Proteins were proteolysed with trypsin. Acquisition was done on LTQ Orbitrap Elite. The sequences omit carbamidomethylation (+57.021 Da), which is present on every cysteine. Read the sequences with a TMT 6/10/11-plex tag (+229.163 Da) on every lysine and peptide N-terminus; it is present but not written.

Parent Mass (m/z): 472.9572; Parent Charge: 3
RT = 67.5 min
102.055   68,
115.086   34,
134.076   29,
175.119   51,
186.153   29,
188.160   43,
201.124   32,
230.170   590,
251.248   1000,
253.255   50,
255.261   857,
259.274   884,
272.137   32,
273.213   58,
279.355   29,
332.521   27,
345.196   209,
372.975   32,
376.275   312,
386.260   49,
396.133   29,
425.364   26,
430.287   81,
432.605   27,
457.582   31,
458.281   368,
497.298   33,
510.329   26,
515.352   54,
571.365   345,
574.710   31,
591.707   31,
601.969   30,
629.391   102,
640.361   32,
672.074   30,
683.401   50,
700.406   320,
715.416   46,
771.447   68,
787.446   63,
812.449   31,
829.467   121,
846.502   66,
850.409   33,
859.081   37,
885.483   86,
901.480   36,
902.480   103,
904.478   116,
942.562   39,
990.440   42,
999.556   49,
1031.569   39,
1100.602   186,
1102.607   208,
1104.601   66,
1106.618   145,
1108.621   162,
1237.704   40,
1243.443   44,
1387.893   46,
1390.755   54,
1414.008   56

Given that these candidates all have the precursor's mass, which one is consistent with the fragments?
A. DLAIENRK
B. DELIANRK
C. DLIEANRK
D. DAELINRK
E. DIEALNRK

C. For the b and y ions, the match counts are 5 for A, 5 for B, 8 for C, 4 for D and 5 for E.

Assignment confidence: 99%
Assignments:
m/z 102.055: immonium E
m/z 230.170: cleaved tag
m/z 345.196: b_1
m/z 376.275: y_1
m/z 430.287: a_2
m/z 458.281: b_2
m/z 515.352: y_2-NH3
m/z 571.365: b_3
m/z 629.391: y_3-NH3
m/z 700.406: b_4
m/z 771.447: b_5
m/z 829.467: y_5-NH3
m/z 846.502: y_5
m/z 885.483: b_6
m/z 942.562: y_6-NH3